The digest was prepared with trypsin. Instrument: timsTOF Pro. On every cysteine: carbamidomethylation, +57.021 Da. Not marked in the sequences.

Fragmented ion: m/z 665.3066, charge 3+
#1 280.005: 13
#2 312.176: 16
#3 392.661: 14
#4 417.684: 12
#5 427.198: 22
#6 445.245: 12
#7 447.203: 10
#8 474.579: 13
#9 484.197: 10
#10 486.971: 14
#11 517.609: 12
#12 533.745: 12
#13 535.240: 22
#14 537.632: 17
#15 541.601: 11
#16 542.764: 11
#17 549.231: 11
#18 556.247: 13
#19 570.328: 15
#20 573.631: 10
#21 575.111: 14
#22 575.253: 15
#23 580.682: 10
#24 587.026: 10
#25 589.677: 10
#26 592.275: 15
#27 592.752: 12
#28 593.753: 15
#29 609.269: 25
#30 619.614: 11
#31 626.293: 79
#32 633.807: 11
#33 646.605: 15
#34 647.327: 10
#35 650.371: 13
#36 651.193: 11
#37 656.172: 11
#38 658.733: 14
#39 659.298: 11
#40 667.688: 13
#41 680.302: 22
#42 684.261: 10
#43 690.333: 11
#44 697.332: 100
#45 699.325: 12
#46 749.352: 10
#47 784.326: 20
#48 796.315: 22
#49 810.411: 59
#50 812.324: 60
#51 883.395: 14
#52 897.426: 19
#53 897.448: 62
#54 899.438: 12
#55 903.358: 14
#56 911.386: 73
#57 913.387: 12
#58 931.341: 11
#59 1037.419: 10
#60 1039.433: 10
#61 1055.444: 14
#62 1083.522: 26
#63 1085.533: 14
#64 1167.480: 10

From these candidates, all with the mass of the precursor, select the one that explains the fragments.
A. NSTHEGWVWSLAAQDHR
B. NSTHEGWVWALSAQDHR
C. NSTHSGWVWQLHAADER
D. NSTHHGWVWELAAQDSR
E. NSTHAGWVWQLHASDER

A - NSTHEGWVWSLAAQDHR. Matched b and y ion counts: 10 for A, 7 for B, 1 for C, 0 for D and 1 for E.

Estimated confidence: 0.99
Peak labels: {"y2": 312.18, "y3": 427.20, "b8-H2O++": 447.20, "y9-NH3++": 533.75, "b9++": 549.23, "b10++": 592.75, "y5-NH3": 609.27, "y5": 626.29, "precursor-H2O+++": 659.30, "y6-NH3": 680.30, "y6": 697.33, "a7": 784.33, "y7": 810.41, "b7": 812.32, "a8": 883.40, "y8": 897.45, "b8": 911.39, "y9": 1083.52, "b10-NH3": 1167.48}